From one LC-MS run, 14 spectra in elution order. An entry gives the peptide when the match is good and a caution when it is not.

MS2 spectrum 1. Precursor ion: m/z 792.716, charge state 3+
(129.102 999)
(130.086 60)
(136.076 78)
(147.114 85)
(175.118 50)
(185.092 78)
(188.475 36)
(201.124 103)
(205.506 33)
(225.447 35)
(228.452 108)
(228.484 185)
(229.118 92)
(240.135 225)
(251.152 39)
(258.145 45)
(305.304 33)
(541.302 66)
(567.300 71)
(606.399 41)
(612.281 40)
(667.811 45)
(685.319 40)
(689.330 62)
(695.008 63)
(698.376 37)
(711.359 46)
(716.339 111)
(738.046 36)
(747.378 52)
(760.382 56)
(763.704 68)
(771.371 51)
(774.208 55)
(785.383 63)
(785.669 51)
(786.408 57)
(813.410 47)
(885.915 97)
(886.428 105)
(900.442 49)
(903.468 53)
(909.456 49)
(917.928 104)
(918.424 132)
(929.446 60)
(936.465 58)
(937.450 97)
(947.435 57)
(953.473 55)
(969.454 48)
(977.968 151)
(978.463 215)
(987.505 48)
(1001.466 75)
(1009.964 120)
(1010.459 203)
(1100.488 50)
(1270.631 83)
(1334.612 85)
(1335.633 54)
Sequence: VEKPSPSTTNPHM(+15.99)NQSSNYLK as its M+1 isotope (0.90)
Explained intensity: 51%; Backbone bonds with an ion: 8 of 20
Fragment assignments: 147.114 [y1], 711.359 [y6], 953.473 [y8], 1100.488 [y9], 1334.612 [y11], 667.811 [y11++], 917.928 [y16++], 1009.964 [y18++], 229.118 [b2], 541.302 [b5], 129.102 [y1-H2O], 130.086 [y1-NH3], 977.968 [y18-CH4SO++], 1001.466 [y18-NH3++], 909.456 [b9-H2O], 201.124 [a2], 136.076 [imm. Y], 918.424 [y16++ M+1], 978.463 [y18-CH4SO++ M+1], 1010.459 [y18++ M+1]

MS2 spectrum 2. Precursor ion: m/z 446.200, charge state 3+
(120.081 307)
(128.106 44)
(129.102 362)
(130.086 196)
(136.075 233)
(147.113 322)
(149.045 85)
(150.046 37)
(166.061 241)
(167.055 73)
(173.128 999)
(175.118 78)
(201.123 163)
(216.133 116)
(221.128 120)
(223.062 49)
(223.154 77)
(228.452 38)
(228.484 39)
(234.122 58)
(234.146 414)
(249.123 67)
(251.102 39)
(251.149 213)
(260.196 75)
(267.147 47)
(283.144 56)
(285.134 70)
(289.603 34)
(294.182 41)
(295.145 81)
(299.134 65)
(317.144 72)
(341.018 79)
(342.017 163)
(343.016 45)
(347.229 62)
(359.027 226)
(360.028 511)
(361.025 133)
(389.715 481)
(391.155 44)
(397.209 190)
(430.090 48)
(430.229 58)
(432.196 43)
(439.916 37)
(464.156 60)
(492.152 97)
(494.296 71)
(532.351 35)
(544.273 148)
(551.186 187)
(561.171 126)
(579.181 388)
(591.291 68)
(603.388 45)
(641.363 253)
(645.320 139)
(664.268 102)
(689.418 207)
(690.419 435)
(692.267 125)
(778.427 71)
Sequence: CRM(+15.99)CS(-18.01)LTFYSK (0.50); none of these (0.50)
Fragment assignments: 147.113 [y1], 234.146 [y2], 397.209 [y3], 544.273 [y4], 645.320 [y5], 579.181 [b5], 692.267 [b6], 129.102 [y1-H2O], 130.086 [y1-NH3], 216.133 [y2-H2O], 492.152 [b4-H2O], 561.171 [b5-H2O], 551.186 [a5], 664.268 [a6], 120.081 [imm. F], 136.075 [imm. Y]

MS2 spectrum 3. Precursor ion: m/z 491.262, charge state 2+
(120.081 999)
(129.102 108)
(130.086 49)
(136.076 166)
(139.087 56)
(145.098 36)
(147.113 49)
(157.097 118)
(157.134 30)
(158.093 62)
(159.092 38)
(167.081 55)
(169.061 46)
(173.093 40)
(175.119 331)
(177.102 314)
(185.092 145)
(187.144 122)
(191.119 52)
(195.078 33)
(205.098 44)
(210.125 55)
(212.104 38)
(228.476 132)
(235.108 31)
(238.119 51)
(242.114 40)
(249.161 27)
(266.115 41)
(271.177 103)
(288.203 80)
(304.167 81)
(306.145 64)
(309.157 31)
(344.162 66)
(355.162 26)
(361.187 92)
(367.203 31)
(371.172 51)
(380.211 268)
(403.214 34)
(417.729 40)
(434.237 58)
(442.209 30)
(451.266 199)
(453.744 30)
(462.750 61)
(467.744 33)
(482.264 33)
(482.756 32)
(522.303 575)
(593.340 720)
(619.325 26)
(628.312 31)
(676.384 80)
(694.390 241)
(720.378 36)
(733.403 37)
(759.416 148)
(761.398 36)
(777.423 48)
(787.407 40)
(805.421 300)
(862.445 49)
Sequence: GFTT(-18.01)AAYLR (0.45); GFT(-18.01)TAAYLR (0.45)
Localization is not certain.
Fragment assignments for the first candidate: 175.119 [y1], 288.203 [y2], 451.266 [y3], 522.303 [y4], 593.340 [y5], 676.384 [y6], 777.423 [y7], 462.750 [y8++], 205.098 [b2], 306.145 [b3], 158.093 [y1-NH3], 271.177 [y2-NH3], 434.237 [y3-NH3], 759.416 [y7-H2O], 380.211 [y7-H2O++], 453.744 [y8-H2O++], 371.172 [b4-H2O], 442.209 [b5-H2O], 177.102 [a2], 157.097 [int. TT(-18.01)-CO], 167.081 [int. TT(-18.01)-H2O], 185.092 [int. TT(-18.01)], 235.108 [int. AY], 120.081 [imm. F], 136.076 [imm. Y]

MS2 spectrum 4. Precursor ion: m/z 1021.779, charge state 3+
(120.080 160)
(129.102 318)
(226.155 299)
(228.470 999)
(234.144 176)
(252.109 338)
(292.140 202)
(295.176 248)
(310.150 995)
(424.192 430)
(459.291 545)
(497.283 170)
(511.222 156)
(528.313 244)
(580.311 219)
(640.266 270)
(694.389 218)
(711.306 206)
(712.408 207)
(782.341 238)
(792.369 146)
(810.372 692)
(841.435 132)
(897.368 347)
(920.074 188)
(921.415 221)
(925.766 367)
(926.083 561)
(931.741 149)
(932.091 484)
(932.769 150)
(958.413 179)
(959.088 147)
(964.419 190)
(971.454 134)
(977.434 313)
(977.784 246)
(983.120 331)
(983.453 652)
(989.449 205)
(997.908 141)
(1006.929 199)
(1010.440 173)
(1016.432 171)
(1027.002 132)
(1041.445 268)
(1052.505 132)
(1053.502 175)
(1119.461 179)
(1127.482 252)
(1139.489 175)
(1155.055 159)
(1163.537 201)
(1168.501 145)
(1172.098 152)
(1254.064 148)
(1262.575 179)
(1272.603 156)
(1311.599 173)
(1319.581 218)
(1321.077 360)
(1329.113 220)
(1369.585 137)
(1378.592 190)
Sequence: TAHNSEAADLEESFNEHELEPSS(+79.97)PKSK (0.95)
Explained intensity: 39%; Backbone bonds with an ion: 14 of 26
Fragment assignments: 234.144 [y2], 459.291 [y4], 810.372 [y7], 1052.505 [y9], 964.419 [y25+++], 310.150 [b3], 424.192 [b4], 511.222 [b5], 640.266 [b6], 711.306 [b7], 782.341 [b8], 897.368 [b9], 1010.440 [b10], 1139.489 [b11], 1127.482 [b20++], 129.102 [y1-H2O], 528.313 [y5-H3PO4], 792.369 [y7-H2O], 841.435 [y8-H3PO4], 1163.537 [y10-H2O], 1168.501 [y20-NH3++], 292.140 [b3-H2O], 997.908 [b18-NH3++], 120.080 [imm. F]

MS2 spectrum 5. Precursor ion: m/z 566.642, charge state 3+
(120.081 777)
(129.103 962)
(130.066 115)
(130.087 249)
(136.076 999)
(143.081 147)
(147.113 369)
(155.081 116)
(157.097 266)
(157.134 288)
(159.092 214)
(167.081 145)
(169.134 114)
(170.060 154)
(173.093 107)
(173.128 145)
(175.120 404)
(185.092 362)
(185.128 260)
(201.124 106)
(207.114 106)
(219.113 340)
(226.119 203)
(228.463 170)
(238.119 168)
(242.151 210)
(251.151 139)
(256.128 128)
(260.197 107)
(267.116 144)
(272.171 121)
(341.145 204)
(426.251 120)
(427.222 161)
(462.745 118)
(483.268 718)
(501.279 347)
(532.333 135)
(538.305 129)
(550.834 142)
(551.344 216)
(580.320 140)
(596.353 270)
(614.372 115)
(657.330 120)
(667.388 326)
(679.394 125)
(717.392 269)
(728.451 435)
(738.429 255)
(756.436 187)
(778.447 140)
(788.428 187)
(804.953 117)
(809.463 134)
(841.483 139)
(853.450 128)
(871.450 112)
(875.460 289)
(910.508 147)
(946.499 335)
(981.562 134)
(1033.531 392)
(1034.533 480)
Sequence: no reliable match

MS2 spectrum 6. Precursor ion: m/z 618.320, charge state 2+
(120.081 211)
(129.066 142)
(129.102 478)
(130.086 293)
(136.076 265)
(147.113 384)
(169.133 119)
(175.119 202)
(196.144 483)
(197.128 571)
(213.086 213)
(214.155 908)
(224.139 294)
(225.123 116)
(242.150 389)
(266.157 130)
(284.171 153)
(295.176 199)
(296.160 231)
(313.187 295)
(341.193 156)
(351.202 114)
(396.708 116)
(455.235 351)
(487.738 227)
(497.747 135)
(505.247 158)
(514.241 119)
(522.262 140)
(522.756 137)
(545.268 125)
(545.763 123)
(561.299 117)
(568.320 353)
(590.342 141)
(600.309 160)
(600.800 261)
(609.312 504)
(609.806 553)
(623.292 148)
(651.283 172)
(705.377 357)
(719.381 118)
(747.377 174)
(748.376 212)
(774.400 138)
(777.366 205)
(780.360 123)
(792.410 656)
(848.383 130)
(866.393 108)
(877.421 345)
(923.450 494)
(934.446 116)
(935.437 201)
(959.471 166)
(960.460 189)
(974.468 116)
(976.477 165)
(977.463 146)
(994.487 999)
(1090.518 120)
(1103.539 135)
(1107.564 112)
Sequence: QLAMSHLNGHK (0.99)
Explained intensity: 58%; Backbone bonds with an ion: 10 of 10
Fragment assignments: 147.113 [y1], 284.171 [y2], 341.193 [y3], 455.235 [y4], 568.320 [y5], 705.377 [y6], 792.410 [y7], 396.708 [y7++], 923.450 [y8], 994.487 [y9], 497.747 [y9++], 1107.564 [y10], 242.150 [b2], 313.187 [b3], 545.268 [b10++], 129.102 [y1-H2O], 130.086 [y1-NH3], 774.400 [y7-H2O], 976.477 [y9-H2O], 977.463 [y9-NH3], 224.139 [b2-H2O], 225.123 [b2-NH3], 295.176 [b3-H2O], 296.160 [b3-NH3], 935.437 [b9-NH3], 214.155 [a2], 609.312 [prec-H2O++], 609.806 [prec-NH3++]

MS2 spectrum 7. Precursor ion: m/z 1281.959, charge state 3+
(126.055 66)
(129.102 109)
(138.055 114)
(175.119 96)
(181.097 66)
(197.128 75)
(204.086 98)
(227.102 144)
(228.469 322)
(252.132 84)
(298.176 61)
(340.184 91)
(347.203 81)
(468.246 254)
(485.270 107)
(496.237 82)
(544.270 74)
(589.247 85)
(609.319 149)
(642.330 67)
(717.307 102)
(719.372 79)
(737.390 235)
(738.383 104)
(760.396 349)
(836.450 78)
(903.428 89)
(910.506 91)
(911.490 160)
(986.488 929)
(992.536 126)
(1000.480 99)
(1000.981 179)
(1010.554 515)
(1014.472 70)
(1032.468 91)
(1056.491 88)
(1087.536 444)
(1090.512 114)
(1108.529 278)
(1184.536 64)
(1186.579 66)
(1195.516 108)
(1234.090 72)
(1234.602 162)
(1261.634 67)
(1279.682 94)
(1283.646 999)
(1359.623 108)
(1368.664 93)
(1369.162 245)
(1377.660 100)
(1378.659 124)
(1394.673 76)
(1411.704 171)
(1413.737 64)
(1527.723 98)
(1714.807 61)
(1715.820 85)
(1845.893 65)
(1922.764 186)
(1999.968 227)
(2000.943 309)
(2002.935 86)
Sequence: SSVKT(+79.97)PETVVPTAPELQPSTSTDQPVTPEPTSQATR (0.40); S(+79.97)SVKTPETVVPTAPELQPSTSTDQPVTPEPTSQATR (0.20); SS(+79.97)VKTPETVVPTAPELQPSTSTDQPVTPEPTSQATR (0.20); SSVKTPET(+79.97)VVPTAPELQPSTSTDQPVTPEPTSQATR (0.05); none of these (0.15)
Localization is not certain.
Fragment assignments for the first candidate: 175.119 [y1], 347.203 [y3], 760.396 [y7], 986.488 [y9], 1087.536 [y10], 544.270 [y10++], 1283.646 [y12], 642.330 [y12++], 1411.704 [y13], 1714.807 [y16], 1999.968 [y19], 1000.480 [y19++], 1234.090 [y23++], 1368.664 [y26++], 1108.529 [b10], 1377.660 [b13], 1394.673 [y13-NH3], 485.270 [b5-H3PO4], 911.490 [b9-H3PO4], 1010.554 [b10-H3PO4], 1090.512 [b10-H2O], 1279.682 [b13-H3PO4], 197.128 [int. VP], 227.102 [int. PE], 298.176 [int. VPT], 340.184 [int. PEL], 468.246 [int. PELQ], 496.237 [int. PTAPE], 589.247 [int. PSTSTD], 609.319 [int. PTAPEL], 1000.981 [y19++ M+1], 1234.602 [y23++ M+1], 1369.162 [y26++ M+1], 1378.659 [b13 M+1], 1715.820 [y16 M+1]

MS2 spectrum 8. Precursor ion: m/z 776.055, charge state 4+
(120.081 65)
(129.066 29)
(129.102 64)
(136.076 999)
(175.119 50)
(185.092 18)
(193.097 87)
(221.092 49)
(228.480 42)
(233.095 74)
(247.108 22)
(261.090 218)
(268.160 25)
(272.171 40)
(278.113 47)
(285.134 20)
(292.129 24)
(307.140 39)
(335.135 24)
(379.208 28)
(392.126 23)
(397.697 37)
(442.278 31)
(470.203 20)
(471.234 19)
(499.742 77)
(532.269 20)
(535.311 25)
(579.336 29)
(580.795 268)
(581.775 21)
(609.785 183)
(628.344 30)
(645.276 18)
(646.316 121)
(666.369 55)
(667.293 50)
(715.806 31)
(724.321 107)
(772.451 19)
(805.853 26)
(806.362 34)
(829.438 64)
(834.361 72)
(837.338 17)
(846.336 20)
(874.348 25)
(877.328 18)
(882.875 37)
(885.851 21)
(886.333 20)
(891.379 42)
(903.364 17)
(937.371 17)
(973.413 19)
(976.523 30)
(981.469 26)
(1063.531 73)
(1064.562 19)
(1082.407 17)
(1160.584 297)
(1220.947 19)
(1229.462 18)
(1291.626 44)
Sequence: GAYGGGYGGYDDYNGYNDGYGFGSDRFGR, carrying an aluminium ion in place of three protons (+23.958 Da) at an undetermined site (0.90)
Fragment assignments: 175.119 [y1], 379.208 [y3], 535.311 [y4], 268.160 [y4++], 397.697 [y7++], 471.234 [y8++], 499.742 [y9++], 609.785 [y11++], 667.293 [y12++], 724.321 [y13++], 805.853 [y14++], 834.361 [y15++], 891.379 [y16++], 937.371 [y26+++], 129.066 [b2], 292.129 [b3], 903.364 [b10], 715.806 [y13-NH3++], 882.875 [y16-NH3++], 1229.462 [y22-H2O++], 193.097 [int. YG-CO], 221.092 [int. YG], 278.113 [int. YN], 335.135 [int. YNG], 120.081 [imm. F], 136.076 [imm. Y], 806.362 [y14++ M+1]

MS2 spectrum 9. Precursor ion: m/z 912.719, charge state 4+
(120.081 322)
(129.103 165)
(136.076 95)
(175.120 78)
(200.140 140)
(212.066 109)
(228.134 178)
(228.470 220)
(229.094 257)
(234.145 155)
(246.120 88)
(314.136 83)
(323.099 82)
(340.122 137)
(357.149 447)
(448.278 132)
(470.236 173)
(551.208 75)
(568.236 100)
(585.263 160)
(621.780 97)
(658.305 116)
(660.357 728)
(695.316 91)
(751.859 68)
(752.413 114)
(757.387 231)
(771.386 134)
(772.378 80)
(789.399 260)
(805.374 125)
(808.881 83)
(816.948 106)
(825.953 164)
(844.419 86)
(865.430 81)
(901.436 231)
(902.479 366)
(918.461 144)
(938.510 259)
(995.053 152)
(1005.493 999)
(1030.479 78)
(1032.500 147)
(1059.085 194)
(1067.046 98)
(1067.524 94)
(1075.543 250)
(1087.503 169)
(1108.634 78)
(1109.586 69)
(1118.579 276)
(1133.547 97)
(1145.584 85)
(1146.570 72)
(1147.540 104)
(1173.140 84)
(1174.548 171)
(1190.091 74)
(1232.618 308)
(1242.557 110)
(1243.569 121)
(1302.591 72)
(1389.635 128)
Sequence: RLSLSPALQDALHTFPQLQVEQSGEGSPEEGAVR as its M+1 isotope (0.90)
Explained intensity: 26%; Backbone bonds with an ion: 14 of 33
Fragment assignments: 175.120 [y1], 757.387 [y7], 844.419 [y8], 901.436 [y9], 1030.479 [y10], 1087.503 [y11], 1174.548 [y12], 1302.591 [y13], 752.413 [b14++], 825.953 [b15++], 938.510 [b17++], 995.053 [b18++], 1059.085 [b19++], 1108.634 [b20++], 1173.140 [b21++], 816.948 [b15-H2O++], 228.134 [int. GAV], 314.136 [int. SPE], 120.081 [imm. F]

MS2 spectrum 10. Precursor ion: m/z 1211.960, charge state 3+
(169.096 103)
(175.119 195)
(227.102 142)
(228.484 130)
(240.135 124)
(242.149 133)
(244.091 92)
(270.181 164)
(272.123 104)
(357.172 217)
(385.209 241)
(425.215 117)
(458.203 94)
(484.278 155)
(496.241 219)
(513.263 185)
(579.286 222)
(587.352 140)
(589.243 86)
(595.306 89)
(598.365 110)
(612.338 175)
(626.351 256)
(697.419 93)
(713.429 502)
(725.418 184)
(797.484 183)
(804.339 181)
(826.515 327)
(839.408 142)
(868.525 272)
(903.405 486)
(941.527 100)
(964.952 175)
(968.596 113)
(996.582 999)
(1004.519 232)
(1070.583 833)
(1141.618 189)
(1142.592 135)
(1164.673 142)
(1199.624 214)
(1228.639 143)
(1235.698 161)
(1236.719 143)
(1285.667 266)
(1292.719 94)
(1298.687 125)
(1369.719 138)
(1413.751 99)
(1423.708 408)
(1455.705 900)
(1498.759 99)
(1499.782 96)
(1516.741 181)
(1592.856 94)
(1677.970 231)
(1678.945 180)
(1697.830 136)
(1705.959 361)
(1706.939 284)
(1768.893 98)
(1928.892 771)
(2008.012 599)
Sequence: unassigned

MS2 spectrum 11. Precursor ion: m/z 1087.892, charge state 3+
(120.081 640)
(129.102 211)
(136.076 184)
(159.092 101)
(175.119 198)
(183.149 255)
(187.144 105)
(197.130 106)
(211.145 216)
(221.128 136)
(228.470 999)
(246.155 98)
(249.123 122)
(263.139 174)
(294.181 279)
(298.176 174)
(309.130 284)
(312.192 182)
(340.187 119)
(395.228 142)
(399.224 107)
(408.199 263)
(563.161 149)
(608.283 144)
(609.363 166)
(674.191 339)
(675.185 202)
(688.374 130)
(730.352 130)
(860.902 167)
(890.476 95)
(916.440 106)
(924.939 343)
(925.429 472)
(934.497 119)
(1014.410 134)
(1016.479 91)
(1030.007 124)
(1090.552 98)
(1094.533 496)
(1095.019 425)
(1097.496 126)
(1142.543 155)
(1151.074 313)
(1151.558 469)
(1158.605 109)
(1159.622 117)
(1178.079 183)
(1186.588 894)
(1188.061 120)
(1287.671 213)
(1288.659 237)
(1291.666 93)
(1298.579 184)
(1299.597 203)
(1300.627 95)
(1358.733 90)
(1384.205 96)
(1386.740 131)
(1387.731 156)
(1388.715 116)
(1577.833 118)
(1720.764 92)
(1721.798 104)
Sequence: NGHVAEYQDQRPPLDQPLELAPLTTITFP as its M+1 isotope (0.90)
Explained intensity: 41%; Backbone bonds with an ion: 13 of 28
Fragment assignments: 263.139 [y2], 309.130 [b3], 408.199 [b4], 608.283 [b6], 1014.410 [b9], 1298.579 [b11], 860.902 [b15++], 924.939 [b16++], 1030.007 [b18++], 1094.533 [b19++], 1151.074 [b20++], 1186.588 [b21++], 1291.666 [b23++], 916.440 [b16-NH3++], 1142.543 [b20-NH3++], 1178.079 [b21-NH3++], 1384.205 [b25-NH3++], 294.181 [int. PLT-H2O], 312.192 [int. PLT], 340.187 [int. PLE], 120.081 [imm. F], 136.076 [imm. Y]

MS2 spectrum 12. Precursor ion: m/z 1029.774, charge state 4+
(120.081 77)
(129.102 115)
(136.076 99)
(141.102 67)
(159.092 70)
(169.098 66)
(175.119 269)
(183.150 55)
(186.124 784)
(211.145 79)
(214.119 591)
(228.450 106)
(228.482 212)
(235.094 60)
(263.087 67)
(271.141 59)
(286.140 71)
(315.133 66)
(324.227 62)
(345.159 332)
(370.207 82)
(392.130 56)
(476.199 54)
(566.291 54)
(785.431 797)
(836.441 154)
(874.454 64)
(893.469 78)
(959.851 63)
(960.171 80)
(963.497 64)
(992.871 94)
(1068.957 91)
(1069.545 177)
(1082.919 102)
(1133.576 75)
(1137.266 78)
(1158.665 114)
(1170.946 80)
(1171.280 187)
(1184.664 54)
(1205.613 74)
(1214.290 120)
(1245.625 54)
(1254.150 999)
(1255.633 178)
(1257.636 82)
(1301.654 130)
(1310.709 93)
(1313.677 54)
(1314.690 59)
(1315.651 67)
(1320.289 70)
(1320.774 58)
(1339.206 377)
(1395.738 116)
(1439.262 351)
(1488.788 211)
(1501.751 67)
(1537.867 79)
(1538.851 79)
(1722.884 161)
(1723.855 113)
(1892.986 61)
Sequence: NVMMETYGNVVSLGLPGSKPDIISQLERGEDPWVLDR as its M+1 isotope (0.98)
Explained intensity: 72%; Backbone bonds with an ion: 18 of 36
Fragment assignments: 175.119 [y1], 785.431 [y6], 963.497 [y16++], 1069.545 [y18++], 1133.576 [y19++], 1205.613 [y21++], 1254.150 [y22++], 836.441 [y22+++], 1310.709 [y23++], 1339.206 [y24++], 1395.738 [y25++], 1439.262 [y26++], 959.851 [y26+++], 1488.788 [y27++], 992.871 [y27+++], 1082.919 [y30+++], 1137.266 [y31+++], 1170.946 [y32+++], 1257.636 [y34+++], 214.119 [b2], 345.159 [b3], 476.199 [b4], 1245.625 [y22-NH3++], 186.124 [a2], 183.150 [int. LP-CO], 211.145 [int. LP], 235.094 [int. MM-CO], 263.087 [int. MM], 271.141 [int. GNV], 370.207 [int. GNVV], 392.130 [int. MME], 136.076 [imm. Y], 159.092 [imm. W], 1171.280 [y32+++ M+1]

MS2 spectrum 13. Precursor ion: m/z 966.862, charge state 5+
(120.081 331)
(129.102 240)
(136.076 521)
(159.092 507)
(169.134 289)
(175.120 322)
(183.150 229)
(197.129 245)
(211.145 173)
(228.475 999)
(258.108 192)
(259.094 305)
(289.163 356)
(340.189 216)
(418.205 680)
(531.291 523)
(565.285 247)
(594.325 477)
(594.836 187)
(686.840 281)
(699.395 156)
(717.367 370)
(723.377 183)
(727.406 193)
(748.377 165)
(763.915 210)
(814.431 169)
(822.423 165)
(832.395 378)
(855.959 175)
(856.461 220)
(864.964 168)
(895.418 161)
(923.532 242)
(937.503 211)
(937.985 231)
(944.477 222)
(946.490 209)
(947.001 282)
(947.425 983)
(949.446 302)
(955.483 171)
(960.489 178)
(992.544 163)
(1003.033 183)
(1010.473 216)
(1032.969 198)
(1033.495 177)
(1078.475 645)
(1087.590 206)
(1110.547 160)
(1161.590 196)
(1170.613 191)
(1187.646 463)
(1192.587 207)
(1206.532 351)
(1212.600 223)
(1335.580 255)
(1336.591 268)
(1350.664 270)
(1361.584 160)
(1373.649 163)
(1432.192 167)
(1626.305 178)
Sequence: KPKPEFPVYTPLETTYIQSYDHGTSIEEIEEQMDDWLENR as its M+2 isotope (0.98)
Explained intensity: 66%; Backbone bonds with an ion: 20 of 39
Fragment assignments: 175.120 [y1], 289.163 [y2], 418.205 [y3], 531.291 [y4], 717.367 [y5], 832.395 [y6], 947.425 [y7], 1078.475 [y8], 1206.532 [y9], 1335.580 [y10], 727.406 [b6], 923.532 [b8], 1187.646 [b10], 594.325 [b10++], 699.395 [b12++], 763.915 [b13++], 814.431 [b14++], 864.964 [b15++], 946.490 [b16++], 1003.033 [b17++], 1626.305 [b28++], 1170.613 [b10-NH3], 855.959 [b15-H2O++], 856.461 [b15-NH3++], 937.503 [b16-H2O++], 937.985 [b16-NH3++], 1432.192 [b25-NH3++], 169.134 [int. PV-CO], 183.150 [int. PL-CO], 197.129 [int. PV], 211.145 [int. PL], 258.108 [int. EQ], 259.094 [int. EE], 340.189 [int. PLE], 120.081 [imm. F], 136.076 [imm. Y], 159.092 [imm. W], 1336.591 [y10 M+1]

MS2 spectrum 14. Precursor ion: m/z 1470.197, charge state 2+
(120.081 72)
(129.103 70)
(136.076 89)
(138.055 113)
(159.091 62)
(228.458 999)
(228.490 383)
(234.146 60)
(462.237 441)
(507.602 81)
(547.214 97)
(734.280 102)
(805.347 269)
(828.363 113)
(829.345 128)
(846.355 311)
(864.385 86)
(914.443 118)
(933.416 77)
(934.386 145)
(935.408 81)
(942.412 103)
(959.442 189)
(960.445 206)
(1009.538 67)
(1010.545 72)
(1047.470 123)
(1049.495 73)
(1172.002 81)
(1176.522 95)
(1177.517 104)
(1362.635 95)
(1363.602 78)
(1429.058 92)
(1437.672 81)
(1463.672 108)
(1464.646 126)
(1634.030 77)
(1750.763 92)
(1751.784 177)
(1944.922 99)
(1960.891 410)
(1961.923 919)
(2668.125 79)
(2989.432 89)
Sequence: IGEDFSNTIPISSLTWELEGGNDPMSK as its M+2 isotope (0.90)
Explained intensity: 32%; Backbone bonds with an ion: 9 of 26
Fragment assignments: 234.146 [y2], 462.237 [y4], 805.347 [y8], 934.386 [y9], 1047.470 [y10], 1176.522 [y11], 1463.672 [y13], 1750.763 [y16], 864.385 [b8], 129.103 [y1-H2O], 846.355 [b8-H2O], 959.442 [b9-H2O], 960.445 [b9-NH3], 120.081 [imm. F], 159.091 [imm. W], 1177.517 [y11 M+1]

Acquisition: Source organism: Homo sapiens. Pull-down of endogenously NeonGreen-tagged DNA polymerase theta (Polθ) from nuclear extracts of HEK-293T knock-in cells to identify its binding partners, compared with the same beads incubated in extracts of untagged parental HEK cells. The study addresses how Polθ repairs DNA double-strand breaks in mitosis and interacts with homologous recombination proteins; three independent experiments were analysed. Sample details: strain: HEK-293T; material: nuclear extract; extract: mNeonGreen-Trap immunoprecipitation. The proteins underwent trypsin digestion. Recorded with HCD fragmentation (instrument: Orbitrap Exploris 480).